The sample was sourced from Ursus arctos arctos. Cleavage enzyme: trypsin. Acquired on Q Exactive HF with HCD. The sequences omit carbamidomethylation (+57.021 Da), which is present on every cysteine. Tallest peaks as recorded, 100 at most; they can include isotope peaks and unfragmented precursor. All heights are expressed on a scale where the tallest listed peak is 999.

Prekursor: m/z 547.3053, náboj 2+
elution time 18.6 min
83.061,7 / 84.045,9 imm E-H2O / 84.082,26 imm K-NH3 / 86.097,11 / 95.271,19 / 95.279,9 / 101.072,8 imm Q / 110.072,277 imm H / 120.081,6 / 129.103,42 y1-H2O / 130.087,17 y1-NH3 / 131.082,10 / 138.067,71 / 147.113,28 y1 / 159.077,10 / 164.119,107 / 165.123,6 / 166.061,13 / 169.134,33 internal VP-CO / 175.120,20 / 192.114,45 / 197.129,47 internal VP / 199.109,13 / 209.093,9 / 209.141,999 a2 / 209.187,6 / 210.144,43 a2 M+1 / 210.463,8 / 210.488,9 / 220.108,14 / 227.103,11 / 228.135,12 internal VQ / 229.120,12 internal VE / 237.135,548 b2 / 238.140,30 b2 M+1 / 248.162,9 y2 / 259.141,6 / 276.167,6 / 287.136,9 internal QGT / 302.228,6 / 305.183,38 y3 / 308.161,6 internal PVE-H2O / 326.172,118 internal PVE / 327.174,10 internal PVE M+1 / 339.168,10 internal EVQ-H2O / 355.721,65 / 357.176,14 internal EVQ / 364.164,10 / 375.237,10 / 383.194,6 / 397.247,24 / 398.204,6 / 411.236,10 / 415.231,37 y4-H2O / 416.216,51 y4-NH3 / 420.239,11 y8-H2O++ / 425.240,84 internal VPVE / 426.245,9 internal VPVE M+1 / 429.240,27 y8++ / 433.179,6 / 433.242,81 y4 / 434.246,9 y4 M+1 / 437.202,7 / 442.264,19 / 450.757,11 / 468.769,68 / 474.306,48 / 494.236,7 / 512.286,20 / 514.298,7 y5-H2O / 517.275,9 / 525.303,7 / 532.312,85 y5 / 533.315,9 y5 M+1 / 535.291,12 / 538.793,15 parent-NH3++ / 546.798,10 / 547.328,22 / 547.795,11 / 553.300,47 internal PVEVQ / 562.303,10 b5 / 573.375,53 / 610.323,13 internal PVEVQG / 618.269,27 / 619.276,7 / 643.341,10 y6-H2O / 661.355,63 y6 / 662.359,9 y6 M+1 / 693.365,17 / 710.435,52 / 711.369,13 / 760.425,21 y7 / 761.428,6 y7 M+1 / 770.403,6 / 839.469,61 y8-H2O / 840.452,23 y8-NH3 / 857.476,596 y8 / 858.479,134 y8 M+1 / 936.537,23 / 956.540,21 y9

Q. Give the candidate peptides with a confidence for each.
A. HVPVEVQGTK - almost certain, 99%
Probable second peptide in the scan: ASPEHVVVTR, 2+, precursor 547.80. Ions: b2 159.077, y1 175.120, y2 276.167, y3 375.237, y4 474.306, y5 573.375, y6 710.435